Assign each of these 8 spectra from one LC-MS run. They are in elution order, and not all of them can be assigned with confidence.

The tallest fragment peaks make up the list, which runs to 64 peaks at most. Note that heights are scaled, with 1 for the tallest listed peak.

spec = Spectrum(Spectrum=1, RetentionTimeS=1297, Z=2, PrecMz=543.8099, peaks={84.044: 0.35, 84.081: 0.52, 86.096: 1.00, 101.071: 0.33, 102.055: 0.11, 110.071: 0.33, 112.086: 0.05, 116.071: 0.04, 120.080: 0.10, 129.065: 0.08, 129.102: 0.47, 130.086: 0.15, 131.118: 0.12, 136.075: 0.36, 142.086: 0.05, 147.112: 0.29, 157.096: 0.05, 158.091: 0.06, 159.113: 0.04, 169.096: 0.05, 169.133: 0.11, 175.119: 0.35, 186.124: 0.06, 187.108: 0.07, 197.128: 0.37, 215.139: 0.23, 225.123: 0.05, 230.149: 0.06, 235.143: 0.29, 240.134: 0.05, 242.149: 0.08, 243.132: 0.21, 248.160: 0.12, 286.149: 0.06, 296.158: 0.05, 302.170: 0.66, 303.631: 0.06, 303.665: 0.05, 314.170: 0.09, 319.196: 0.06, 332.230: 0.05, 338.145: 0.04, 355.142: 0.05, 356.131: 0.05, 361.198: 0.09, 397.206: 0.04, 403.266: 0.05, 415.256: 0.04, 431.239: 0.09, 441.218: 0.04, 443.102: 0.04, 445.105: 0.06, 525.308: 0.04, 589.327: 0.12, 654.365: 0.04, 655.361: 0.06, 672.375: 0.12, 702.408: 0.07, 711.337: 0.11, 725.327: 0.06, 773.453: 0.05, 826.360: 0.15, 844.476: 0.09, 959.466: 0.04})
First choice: LEAALGEAK(cam)K (0.90)
Formula: C47H83N13O16; Explained intensity: 44%; Protein's organism: Homo sapiens
Fragment matches: immonium E-H2O at 84.044; immonium K-NH3 at 84.081; immonium L/I at 86.096; immonium E at 102.055; y1-H2O at 129.102; y1-NH3 at 130.086; y1 at 147.112; a2 at 215.139; b2-H2O at 225.123; internal-ALG at 242.149; b2 at 243.132; b3-H2O at 296.158; b3 at 314.170; y2 at 332.230; y3 at 403.266; y5 at 589.327; y6 at 702.408; y7 at 773.453; y8 at 844.476

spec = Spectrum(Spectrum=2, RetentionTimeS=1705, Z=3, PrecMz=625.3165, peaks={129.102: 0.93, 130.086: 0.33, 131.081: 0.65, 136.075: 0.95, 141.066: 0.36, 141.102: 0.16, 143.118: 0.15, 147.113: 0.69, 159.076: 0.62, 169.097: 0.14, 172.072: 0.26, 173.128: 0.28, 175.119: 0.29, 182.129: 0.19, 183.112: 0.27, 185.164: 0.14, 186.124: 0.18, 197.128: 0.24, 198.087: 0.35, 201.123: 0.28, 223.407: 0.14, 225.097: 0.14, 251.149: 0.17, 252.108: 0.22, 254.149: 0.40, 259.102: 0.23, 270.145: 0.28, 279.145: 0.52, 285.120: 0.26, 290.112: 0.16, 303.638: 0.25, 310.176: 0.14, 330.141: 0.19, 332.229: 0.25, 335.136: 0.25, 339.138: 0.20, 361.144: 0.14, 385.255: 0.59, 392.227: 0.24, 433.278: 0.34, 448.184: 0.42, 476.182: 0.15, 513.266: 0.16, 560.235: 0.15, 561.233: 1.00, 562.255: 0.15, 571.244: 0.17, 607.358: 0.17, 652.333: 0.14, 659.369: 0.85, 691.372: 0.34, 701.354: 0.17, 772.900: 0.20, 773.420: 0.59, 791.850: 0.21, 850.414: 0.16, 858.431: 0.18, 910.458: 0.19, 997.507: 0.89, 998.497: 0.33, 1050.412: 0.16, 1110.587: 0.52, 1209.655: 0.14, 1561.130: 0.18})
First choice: ASGNYATVISHNPETK(cam)K (0.90)
Formula: C80H128N24O28; Explained intensity: 60%; Protein's organism: Homo sapiens
Fragment matches: y1-H2O at 129.102; y1-NH3 at 130.086; a2 at 131.081; immonium Y at 136.075; b2-H2O at 141.066; y1 at 147.113; b2 at 159.076; internal-GN at 172.072; internal-TV-CO at 173.128; internal-TV-H2O at 183.112; b3-H2O at 198.087; internal-TV at 201.123; internal-SH at 225.097; internal-HN at 252.108; internal-SGN at 259.102; b4 at 330.141; y2 at 332.229; internal-GNY at 335.136; internal-SHN at 339.138; y3 at 433.278; b5-NH3 at 476.182; internal-PETK(cam) at 513.266; y5 at 659.369; y12^2+ at 691.372; y13^2+ at 772.900; y6 at 773.420; y15^2+ at 858.431; y7 at 910.458; y8 at 997.507; y9 at 1110.587; y10 at 1209.655

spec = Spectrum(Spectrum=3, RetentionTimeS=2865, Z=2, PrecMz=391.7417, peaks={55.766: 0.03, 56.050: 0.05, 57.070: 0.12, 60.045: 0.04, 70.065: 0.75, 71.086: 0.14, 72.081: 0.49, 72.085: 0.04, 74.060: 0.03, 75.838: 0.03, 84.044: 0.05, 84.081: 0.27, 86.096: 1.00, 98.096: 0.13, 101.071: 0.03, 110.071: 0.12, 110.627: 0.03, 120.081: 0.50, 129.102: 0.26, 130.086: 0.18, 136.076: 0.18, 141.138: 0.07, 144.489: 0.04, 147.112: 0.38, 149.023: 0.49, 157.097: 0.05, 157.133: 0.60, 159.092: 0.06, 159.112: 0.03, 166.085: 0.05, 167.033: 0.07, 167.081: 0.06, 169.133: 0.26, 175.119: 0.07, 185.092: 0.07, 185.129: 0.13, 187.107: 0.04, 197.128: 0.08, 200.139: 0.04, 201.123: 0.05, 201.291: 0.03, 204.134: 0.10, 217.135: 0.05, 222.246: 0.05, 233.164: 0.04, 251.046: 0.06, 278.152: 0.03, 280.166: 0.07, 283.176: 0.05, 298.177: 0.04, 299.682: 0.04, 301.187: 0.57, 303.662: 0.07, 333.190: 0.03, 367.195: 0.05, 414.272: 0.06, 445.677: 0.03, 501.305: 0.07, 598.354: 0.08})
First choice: ALPSLPGK (0.99)
Formula: C36H63N9O10; Explained intensity: 57%; Protein's organism: Homo sapiens
Fragment matches: immonium S at 60.045; immonium P at 70.065; immonium K-NH3 at 84.081; immonium L/I at 86.096; y1-H2O at 129.102; y1-NH3 at 130.086; y1 at 147.112; internal-PS-CO at 157.097; a2 at 157.133; internal-PS-H2O at 167.081; internal-PS at 185.092; b2 at 185.129; y2-NH3 at 187.107; internal-SL at 201.123; y2 at 204.134; internal-LPS-H2O at 280.166; y3-H2O at 283.176; internal-LPS at 298.177; y6^2+ at 299.682; y3 at 301.187; y4 at 414.272; y5 at 501.305; y6 at 598.354

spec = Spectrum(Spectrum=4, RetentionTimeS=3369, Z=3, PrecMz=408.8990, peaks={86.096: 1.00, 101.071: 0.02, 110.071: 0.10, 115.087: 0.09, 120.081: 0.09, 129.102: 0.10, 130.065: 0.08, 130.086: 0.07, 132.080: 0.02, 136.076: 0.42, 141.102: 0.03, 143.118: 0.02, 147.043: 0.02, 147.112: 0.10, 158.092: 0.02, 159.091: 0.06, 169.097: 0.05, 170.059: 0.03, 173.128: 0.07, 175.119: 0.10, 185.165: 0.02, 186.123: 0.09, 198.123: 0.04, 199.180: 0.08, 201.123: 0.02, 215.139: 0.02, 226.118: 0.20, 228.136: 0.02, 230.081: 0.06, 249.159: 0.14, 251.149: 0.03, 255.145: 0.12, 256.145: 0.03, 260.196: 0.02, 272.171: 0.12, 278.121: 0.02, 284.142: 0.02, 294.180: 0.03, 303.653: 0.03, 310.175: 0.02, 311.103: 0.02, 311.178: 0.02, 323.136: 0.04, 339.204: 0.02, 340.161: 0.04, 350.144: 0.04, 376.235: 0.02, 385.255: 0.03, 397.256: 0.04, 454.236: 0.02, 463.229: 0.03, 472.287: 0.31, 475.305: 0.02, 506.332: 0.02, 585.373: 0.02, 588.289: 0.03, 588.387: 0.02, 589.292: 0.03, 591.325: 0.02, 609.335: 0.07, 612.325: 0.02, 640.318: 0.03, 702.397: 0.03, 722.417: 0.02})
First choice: GNK(cam)PWISLPR (0.60); (cam)-GNKPWISLPR (0.10); other (0.30)
Fragment matches under the best match: immonium L/I at 86.096; y1-NH3 at 158.092; immonium W at 159.091; internal-IS-CO at 173.128; y1 at 175.119; internal-IS at 201.123; y4-NH3^2+ at 228.136; y2-NH3 at 255.145; y2 at 272.171; b3-NH3 at 340.161; y3 at 385.255; b4 at 454.236; y4 at 472.287; y5 at 585.373; a5 at 612.325; b5 at 640.318

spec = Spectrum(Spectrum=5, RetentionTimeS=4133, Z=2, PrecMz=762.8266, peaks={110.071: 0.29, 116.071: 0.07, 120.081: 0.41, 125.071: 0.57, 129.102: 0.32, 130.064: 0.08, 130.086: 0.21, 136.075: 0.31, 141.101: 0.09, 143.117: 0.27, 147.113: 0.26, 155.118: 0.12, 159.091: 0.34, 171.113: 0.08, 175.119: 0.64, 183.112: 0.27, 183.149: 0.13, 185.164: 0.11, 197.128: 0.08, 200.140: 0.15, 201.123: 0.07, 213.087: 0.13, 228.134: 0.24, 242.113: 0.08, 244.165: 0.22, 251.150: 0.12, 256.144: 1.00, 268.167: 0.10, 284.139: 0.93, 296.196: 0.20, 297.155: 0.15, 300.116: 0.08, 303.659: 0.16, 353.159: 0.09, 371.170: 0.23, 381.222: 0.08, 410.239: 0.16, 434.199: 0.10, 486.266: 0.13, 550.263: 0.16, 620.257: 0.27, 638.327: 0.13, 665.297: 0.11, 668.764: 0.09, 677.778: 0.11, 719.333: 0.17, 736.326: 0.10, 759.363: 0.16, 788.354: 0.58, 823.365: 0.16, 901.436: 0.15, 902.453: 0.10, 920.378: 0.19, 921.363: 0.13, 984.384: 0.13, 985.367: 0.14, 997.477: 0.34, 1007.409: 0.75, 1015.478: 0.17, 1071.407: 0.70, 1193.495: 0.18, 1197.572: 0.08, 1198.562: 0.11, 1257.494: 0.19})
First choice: not identified

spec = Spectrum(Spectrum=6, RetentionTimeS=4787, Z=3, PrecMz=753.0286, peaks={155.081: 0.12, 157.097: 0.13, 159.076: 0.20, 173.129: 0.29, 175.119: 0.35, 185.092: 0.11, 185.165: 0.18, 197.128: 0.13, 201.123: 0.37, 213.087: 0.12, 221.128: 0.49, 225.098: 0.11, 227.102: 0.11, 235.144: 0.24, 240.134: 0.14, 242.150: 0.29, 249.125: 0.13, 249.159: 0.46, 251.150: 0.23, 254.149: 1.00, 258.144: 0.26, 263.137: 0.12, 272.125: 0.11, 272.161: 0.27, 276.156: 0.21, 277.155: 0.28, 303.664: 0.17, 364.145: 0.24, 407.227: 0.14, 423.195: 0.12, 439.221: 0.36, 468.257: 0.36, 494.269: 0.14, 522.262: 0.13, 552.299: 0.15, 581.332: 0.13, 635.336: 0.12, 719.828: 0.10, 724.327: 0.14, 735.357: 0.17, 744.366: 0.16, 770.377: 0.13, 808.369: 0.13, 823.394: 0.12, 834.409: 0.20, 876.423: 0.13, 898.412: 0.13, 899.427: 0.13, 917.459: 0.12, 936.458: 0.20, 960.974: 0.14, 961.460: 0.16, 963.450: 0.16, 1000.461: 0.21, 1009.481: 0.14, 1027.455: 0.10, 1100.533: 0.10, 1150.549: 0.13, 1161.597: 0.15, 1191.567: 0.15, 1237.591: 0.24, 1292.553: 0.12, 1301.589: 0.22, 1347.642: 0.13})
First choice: ASLYVGDLHSDVTEAM(ox)LYEK (0.99)
Formula: C99H153N23O35S; Explained intensity: 33%; Protein's organism: Homo sapiens
Fragment matches: b2 at 159.076; b3-H2O at 254.149; y2-H2O at 258.144; internal-VGD at 272.125; b3 at 272.161; y2 at 276.156; y3 at 439.221; b10^2+ at 522.262; y4 at 552.299; y5-CH4SO at 635.336; y12^2+ at 719.828; b14-H2O^2+ at 735.357; b14^2+ at 744.366; y6 at 770.377; y7 at 899.427; y8 at 1000.461; y11-CH4SO at 1237.591; y11 at 1301.589

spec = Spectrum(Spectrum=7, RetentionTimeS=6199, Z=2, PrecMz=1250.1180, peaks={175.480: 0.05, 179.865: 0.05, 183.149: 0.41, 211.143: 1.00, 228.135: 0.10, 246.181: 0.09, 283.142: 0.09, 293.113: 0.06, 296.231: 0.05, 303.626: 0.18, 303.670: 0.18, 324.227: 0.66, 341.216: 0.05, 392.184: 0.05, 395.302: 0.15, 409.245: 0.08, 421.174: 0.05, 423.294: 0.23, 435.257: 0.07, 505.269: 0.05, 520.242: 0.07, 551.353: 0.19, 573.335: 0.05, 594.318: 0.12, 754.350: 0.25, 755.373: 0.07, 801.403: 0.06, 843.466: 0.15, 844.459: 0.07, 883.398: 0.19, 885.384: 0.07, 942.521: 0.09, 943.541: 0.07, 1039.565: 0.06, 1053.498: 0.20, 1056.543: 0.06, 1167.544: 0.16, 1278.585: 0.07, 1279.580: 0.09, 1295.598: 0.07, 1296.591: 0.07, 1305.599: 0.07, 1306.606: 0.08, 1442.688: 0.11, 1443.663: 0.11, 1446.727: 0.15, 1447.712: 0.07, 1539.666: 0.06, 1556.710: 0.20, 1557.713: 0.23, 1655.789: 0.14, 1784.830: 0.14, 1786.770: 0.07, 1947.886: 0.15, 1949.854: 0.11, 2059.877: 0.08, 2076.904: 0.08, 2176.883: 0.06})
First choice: PLIVQYEVNFQNGIEC(cam)GGAYVK as its M+1 isotope (0.90)
Formula: C113H172N28O34S; Explained intensity: 72%
Fragment matches: a2 at 183.149; b2 at 211.143; internal-VQ at 228.135; y2 at 246.181; internal-YE at 293.113; a3 at 296.231; b3 at 324.227; internal-IVQ at 341.216; a4 at 395.302; y3 at 409.245; b4 at 423.294; internal-VQYE at 520.242; b5 at 551.353; y6 at 594.318; y7 at 754.350; b7 at 843.466; y8 at 883.398; b8 at 942.521; y10 at 1053.498; y11 at 1167.544; y12-NH3 at 1278.585; y12-NH3 13C at 1279.580; y12 at 1295.598; y12 13C at 1296.591; y13 at 1442.688; y14-NH3 at 1539.666; y14 at 1556.710; y14 13C at 1557.713; y15 at 1655.789; y16 at 1784.830; y17 at 1947.886

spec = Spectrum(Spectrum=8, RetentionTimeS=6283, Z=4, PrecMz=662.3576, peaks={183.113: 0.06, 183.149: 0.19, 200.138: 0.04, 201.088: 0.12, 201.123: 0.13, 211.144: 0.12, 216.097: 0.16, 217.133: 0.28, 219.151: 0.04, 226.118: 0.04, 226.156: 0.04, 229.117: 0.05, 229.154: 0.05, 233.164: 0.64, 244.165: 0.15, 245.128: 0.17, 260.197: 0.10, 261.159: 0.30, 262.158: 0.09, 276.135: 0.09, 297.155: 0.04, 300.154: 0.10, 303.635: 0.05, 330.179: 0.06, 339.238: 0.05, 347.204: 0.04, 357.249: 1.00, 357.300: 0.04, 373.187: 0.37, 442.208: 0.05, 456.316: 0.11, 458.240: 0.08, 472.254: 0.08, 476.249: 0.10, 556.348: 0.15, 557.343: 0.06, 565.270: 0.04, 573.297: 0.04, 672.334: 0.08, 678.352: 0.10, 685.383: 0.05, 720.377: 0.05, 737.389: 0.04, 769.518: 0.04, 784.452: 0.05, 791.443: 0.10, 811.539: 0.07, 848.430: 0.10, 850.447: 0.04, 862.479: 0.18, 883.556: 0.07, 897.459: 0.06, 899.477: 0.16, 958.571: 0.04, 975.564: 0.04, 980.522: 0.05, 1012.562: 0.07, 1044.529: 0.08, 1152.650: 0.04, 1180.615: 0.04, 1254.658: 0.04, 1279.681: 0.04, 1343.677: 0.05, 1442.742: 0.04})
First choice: FLSQPFQVAEVFTGHM(ox)GK(cam)LVPLK (0.70); other (0.30)
Fragment matches: a2 at 233.164; y2 at 260.197; b2 at 261.159; internal-VAE at 300.154; b3-H2O at 330.179; y3-H2O at 339.238; y3 at 357.249; internal-QPF at 373.187; y4 at 456.316; b4-H2O at 458.240; internal-PFQV at 472.254; b4 at 476.249; b5 at 573.297; internal-PFQVAE at 672.334; b6 at 720.377; y7 at 811.539; b7 at 848.430; y8 at 958.571; y10 at 1152.650

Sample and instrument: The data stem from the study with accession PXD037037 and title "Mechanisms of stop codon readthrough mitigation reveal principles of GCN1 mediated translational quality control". The study covers Caenorhabditis elegans and Homo sapiens. Protease: trypsin. Peptides were fragmented with HCD and the spectra were recorded on Q Exactive HF.